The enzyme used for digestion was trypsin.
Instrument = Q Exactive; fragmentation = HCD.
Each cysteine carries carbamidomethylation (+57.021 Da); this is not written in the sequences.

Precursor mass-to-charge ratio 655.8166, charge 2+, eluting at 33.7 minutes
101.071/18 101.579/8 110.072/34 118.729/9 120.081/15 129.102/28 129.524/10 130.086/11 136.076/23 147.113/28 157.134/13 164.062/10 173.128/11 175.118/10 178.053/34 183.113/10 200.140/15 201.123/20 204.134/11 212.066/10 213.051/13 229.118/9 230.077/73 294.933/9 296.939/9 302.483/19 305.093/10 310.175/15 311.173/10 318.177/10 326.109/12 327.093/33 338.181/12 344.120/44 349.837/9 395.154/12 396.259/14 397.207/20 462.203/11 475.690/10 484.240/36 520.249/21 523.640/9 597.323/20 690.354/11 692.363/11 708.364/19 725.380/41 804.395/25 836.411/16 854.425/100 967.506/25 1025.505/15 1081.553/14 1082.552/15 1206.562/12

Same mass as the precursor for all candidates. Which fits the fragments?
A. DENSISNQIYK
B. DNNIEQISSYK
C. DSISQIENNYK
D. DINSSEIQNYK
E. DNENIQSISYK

Choose B, DNNIEQISSYK.

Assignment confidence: almost certain, 99%
Labelled peaks:
  101.071 imm Q
  129.102 y1-H2O
  130.086 y1-NH3
  136.076 imm Y
  147.113 y1
  173.128 internal IS-CO
  183.113 internal IS-H2O
  201.123 internal IS
  212.066 b2-H2O
  213.051 b2-NH3
  230.077 b2
  310.175 y2
  326.109 b3-H2O
  327.093 b3-NH3
  344.120 b3
  397.207 y3
  484.240 y4
  597.323 y5
  725.380 y6
  836.411 y7-H2O
  854.425 y7
  967.506 y8
  1081.553 y9
  1082.552 y9 isotope